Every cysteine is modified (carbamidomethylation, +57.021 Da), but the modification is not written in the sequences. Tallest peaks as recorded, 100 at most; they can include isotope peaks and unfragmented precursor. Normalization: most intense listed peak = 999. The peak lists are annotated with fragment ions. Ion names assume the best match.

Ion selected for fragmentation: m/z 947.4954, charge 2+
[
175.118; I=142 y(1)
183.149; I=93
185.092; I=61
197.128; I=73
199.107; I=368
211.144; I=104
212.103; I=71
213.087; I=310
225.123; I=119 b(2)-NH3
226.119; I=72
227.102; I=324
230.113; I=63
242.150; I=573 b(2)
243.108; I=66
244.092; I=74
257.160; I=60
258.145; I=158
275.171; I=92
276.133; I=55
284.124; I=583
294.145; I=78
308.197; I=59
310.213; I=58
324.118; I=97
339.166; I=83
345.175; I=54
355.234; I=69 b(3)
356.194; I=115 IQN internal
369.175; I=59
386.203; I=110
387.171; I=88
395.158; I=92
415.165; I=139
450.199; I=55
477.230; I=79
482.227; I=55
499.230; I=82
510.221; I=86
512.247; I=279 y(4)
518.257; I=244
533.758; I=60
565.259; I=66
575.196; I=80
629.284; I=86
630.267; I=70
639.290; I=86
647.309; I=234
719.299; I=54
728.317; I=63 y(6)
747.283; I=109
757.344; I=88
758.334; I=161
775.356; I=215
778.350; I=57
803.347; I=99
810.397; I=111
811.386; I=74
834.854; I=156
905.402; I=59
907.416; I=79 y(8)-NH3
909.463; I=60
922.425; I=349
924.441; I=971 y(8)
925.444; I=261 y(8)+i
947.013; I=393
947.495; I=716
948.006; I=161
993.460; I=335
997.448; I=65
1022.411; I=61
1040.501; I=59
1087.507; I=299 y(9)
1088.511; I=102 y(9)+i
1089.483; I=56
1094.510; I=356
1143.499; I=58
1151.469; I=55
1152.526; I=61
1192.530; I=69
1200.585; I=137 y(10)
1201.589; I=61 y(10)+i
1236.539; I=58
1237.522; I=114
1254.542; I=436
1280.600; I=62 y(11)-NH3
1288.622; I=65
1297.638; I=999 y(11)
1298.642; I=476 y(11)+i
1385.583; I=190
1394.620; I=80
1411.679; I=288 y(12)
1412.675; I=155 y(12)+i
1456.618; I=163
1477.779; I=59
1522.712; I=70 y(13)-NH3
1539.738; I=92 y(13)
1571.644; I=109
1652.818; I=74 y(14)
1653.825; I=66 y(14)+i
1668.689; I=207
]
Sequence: LQIQNPLYPVTDSSYR
Conf.: 0.99
PTMs: none
Precursor mass error: +6.9 ppm
Explained intensity: 35%
Protein match: G-protein coupled receptor 37-like 1 (GPR37L1, A0A6J2EBT0)
Location: 114-129
Taxon: Zalophus californianus
Order not shown by the fragments: L1-Q2, P9-V10, T11-D12, S13-Y15

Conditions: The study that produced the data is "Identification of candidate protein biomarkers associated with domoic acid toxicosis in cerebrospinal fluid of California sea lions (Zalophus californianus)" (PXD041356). Sample organism: Zalophus californianus. Sample conditions: material: cerebrospinal fluid; setting: stranded animals in rehabilitation, collected post-mortem. For digestion, trypsin was used. Measured on Orbitrap Fusion Lumos.